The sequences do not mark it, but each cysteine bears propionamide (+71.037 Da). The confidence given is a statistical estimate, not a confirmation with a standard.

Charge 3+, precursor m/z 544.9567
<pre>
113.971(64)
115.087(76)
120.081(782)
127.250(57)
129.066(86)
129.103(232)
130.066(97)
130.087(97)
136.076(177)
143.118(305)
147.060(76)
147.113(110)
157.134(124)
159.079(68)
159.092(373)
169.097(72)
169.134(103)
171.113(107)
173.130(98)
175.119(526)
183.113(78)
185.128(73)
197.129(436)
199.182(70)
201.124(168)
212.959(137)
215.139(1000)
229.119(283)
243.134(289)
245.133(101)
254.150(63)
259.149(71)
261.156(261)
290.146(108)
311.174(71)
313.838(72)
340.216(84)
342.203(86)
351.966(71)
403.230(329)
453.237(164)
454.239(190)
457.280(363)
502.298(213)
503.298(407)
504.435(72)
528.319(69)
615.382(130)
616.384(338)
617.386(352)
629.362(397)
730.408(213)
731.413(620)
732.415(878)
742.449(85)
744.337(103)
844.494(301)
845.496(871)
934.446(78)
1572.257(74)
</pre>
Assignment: GLNCVWFITAPVNK (confidence 99%)
Mods: only the fixed ones | Elemental formula: C76H117N19O19S | Theoretical neutral mass: 1631.8494 Da | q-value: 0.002 | Protein: Cubilin (CUBN, F1MKV7) | Protein positions: 3179-3192 | Stretches of unproven order: G1-L2, N3-F7, P11-V12
Peak annotations: 147.11 is y(1), 261.16 is y(2), 457.28 is y(4), 528.32 is y(5), 629.36 is y(6), 742.45 is y(7), 171.11 is b(2), 129.10 is y(1)-H2O, 130.09 is y(1)-NH3, 143.12 is a(2), 311.17 is int(PVN), 120.08 is imm F, 159.09 is imm W

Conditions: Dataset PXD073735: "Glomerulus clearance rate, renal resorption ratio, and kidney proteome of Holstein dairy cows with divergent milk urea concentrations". Sample source (organism): Bos taurus. Recorded for this sample: strain: German Holstein; material: kidney cortex and medulla; medium: total mixed ration, 15% crude protein. Digest: trypsin. Instrument used: Q Exactive HF.